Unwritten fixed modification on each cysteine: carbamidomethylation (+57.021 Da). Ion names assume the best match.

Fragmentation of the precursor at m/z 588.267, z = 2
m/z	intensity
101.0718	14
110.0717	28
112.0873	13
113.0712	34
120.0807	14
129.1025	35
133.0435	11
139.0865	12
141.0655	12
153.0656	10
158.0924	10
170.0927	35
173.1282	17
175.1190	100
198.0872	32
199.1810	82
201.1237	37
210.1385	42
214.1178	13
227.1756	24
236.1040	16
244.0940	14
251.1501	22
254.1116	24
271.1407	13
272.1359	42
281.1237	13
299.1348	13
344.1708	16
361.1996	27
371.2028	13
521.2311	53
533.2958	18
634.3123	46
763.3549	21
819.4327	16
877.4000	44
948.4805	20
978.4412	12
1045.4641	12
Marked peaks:
mz,ion
112.0873,imm(R-NH3)
113.0712,a1
133.0435,imm(C(cam))
141.0655,b1
158.0924,y1-NH3
170.0927,a2
175.1190,y1
198.0872,b2
244.0940,internal NE
271.1407,a3
281.1237,b3-H2O
299.1348,b3
344.1708,y2-NH3
361.1996,y2
521.2311,y3
634.3123,y4
763.3549,y5
877.4000,y6
978.4412,y7
Matches:
  (+26.02)-NGTNELCWR	90%
Mods: an acetaldehyde adduct on the N-terminus; Explained intensity: 51%; Backbone bonds with an ion: 8 of 8; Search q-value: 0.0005; Protein: OmpA family protein (H16_A0788, Q0KDI6); Residues: 47-55; Taxon: Cupriavidus necator; Stretches of unproven order: none

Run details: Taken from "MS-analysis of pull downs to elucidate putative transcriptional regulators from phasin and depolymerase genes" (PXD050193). The sample was sourced from Cupriavidus necator H16. Cleaved with trypsin. Recorded on Q Exactive HF. Processing: isotope clusters collapsed and converted to charge 1; other peaks left as measured.